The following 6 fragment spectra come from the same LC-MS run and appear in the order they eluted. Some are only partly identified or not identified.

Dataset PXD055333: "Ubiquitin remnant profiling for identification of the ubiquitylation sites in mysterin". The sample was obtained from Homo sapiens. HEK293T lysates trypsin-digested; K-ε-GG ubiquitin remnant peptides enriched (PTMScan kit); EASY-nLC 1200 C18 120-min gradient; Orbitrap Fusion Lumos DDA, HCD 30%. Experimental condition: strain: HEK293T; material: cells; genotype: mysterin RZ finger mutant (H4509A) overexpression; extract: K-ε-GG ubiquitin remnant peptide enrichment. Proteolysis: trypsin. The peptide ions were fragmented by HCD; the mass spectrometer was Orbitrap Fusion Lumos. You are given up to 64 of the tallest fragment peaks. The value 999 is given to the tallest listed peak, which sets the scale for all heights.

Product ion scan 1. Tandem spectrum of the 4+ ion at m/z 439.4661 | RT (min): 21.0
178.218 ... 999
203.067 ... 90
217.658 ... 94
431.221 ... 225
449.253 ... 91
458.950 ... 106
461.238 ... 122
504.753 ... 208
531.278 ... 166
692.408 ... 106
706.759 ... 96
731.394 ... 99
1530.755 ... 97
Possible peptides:
1. KSLSDSESDDSKSK(gg)K	25%
2. KSLSDSESDDSK(gg)SKK	25%
3. KSLSDSESDDSKSKK(gg)	5%
4. something unlisted	45%
Annotation for the first candidate:
178.218 ... 999 ?
203.067 ... 90 ?
217.658 ... 94 ?
431.221 ... 225 ?
449.253 ... 91 ?
458.950 ... 106 ?
461.238 ... 122 y7(2+)
504.753 ... 208 y8(2+)
531.278 ... 166 b5
692.408 ... 106 ?
706.759 ... 96 ?
731.394 ... 99 ?
1530.755 ... 97 ?

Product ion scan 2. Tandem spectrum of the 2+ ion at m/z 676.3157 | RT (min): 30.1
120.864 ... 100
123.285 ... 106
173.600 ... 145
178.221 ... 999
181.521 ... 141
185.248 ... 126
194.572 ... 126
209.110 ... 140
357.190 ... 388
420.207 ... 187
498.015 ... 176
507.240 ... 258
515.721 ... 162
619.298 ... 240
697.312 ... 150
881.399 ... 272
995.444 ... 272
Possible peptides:
1. GGK(gg)NSTWSGESK	90%
Molecular formula: C55H86N18O22 | Theoretical neutral mass: 1350.6164 Da
Annotation:
120.864 ... 100 ?
123.285 ... 106 ?
173.600 ... 145 ?
178.221 ... 999 ?
181.521 ... 141 ?
185.248 ... 126 ?
194.572 ... 126 ?
209.110 ... 140 ?
357.190 ... 388 b3
420.207 ... 187 y4
498.015 ... 176 ?
507.240 ... 258 y5
515.721 ... 162 ?
619.298 ... 240 y10(2+)
697.312 ... 150 ?
881.399 ... 272 y8
995.444 ... 272 y9

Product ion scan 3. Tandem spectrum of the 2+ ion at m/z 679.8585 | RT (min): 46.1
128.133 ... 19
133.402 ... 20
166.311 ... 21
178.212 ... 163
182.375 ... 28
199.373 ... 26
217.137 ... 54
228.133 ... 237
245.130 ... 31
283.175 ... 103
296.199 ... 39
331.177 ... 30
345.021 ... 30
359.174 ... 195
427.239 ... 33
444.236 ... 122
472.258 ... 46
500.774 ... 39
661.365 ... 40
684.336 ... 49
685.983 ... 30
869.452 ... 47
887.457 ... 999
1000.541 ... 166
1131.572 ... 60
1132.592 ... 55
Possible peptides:
1. GGIMLPEK(gg)SQGK	75%
2. GGIMLPEKSQGK(gg)	15%
Annotation for the first candidate:
128.133 ... 19 ?
133.402 ... 20 ?
166.311 ... 21 ?
178.212 ... 163 ?
182.375 ... 28 ?
199.373 ... 26 ?
217.137 ... 54 int. IM-CO
228.133 ... 237 b3
245.130 ... 31 int. IM
283.175 ... 103 ?
296.199 ... 39 ?
331.177 ... 30 a4
345.021 ... 30 ?
359.174 ... 195 b4
427.239 ... 33 ?
444.236 ... 122 y7(2+)
472.258 ... 46 b5
500.774 ... 39 y8(2+)
661.365 ... 40 y5
684.336 ... 49 ?
685.983 ... 30 ?
869.452 ... 47 y7-H2O
887.457 ... 999 y7
1000.541 ... 166 y8
1131.572 ... 60 y9
1132.592 ... 55 ?

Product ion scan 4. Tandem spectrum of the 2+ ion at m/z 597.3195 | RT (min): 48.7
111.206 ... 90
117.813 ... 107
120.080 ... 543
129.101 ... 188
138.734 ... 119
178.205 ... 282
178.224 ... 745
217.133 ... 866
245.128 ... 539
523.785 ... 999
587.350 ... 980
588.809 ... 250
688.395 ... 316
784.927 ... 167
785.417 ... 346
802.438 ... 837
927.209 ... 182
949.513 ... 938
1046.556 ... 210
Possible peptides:
1. FPFNTPK(gg)TK	95%
Molecular formula: C56H84N14O15 | Theoretical neutral mass: 1192.6241 Da
Annotation:
111.206 ... 90 ?
117.813 ... 107 ?
120.080 ... 543 Imm-F
129.101 ... 188 y1-H2O
138.734 ... 119 ?
178.205 ... 282 ?
178.224 ... 745 ?
217.133 ... 866 a2
245.128 ... 539 b2
523.785 ... 999 y8(2+)
587.350 ... 980 y4
588.809 ... 250 precursor-NH3(2+)
688.395 ... 316 y5
784.927 ... 167 ?
785.417 ... 346 y6-NH3
802.438 ... 837 y6
927.209 ... 182 ?
949.513 ... 938 y7
1046.556 ... 210 y8

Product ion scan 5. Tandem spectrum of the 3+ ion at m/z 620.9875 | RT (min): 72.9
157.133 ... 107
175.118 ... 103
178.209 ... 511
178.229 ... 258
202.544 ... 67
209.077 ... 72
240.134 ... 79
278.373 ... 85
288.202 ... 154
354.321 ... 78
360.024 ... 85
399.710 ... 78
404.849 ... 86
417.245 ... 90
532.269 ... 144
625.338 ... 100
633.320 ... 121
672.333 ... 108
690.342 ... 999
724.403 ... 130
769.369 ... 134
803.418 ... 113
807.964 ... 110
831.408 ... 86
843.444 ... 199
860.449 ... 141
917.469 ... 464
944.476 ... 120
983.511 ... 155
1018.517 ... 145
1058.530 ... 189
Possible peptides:
1. C(cam)K(gg)LLDVTGGLGTDELR	99%
Molecular formula: C77H133N23O28S | Theoretical neutral mass: 1859.9411 Da
Annotation:
157.133 ... 107 ?
175.118 ... 103 y1
178.209 ... 511 ?
178.229 ... 258 ?
202.544 ... 67 ?
209.077 ... 72 ?
240.134 ... 79 ?
278.373 ... 85 ?
288.202 ... 154 y2
354.321 ... 78 ?
360.024 ... 85 ?
399.710 ... 78 ?
404.849 ... 86 ?
417.245 ... 90 y3
532.269 ... 144 y4
625.338 ... 100 ?
633.320 ... 121 y5
672.333 ... 108 y6-H2O
690.342 ... 999 y6
724.403 ... 130 ?
769.369 ... 134 ?
803.418 ... 113 y7
807.964 ... 110 ?
831.408 ... 86 ?
843.444 ... 199 b6
860.449 ... 141 y8
917.469 ... 464 y9
944.476 ... 120 b7
983.511 ... 155 ?
1018.517 ... 145 y10
1058.530 ... 189 b9

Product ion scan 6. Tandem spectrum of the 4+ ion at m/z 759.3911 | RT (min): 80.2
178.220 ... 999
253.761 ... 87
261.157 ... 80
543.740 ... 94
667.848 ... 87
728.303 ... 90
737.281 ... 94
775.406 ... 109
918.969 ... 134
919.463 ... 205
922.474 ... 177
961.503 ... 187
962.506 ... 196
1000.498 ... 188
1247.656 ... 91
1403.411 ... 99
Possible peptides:
1. LHGLPEQFLYGTATK(gg)HLTYNDFINK	55%
2. something unlisted	45%
Annotation:
178.220 ... 999 ?
253.761 ... 87 ?
261.157 ... 80 y2
543.740 ... 94 ?
667.848 ... 87 ?
728.303 ... 90 ?
737.281 ... 94 ?
775.406 ... 109 b7
918.969 ... 134 y15(2+)
919.463 ... 205 y15(2+)+i
922.474 ... 177 b8
961.503 ... 187 ?
962.506 ... 196 ?
1000.498 ... 188 y16(2+)
1247.656 ... 91 ?
1403.411 ... 99 ?